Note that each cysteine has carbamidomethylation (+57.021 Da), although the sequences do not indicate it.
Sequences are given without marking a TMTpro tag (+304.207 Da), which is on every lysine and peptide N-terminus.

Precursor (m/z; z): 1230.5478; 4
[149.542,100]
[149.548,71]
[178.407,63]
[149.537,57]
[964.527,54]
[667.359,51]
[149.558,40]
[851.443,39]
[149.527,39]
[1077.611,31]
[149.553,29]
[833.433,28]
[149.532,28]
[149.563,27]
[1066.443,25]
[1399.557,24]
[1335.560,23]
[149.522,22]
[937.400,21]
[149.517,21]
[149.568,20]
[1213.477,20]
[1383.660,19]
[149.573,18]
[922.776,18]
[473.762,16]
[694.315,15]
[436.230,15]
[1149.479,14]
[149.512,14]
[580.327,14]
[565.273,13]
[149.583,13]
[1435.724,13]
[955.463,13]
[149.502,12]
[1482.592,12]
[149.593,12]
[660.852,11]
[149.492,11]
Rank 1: SSTSPSIINEDVIINGHSHEDDNPFAEYM[+15.9949]WM[+15.9949]ENEEEFNR
Match probability: 90%
Precursor error: +1.0 ppm
Cleavages seen: 14 of 38
Precursor neutral mass: 4918.162 Da
Ion assignments:
y3 +FNR: 436.230
y4 +E: 565.273
y5 +E: 694.315
y7 +NE: 937.400
y8 +E: 1066.443
y9 +M[+15.9949]: 1213.477
y10 +W: 1399.557
b3 +SST: 580.327
b4 +S: 667.359
b6 +PS: 851.443
b7 +I: 964.527
b8 +I: 1077.611
b11 +NED: 1435.724
b23²⁺: 1383.660
b23³⁺: 922.776
y9-CH4SO: 1149.479
y10-CH4SO: 1335.560
y11-CH4SO: 1482.592
b6-H2O: 833.433

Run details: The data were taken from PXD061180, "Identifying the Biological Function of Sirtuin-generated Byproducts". Sample: Homo sapiens. For digestion, trypsin was used. The mass spectrometer used was Orbitrap Fusion Lumos, with HCD as the fragmentation method.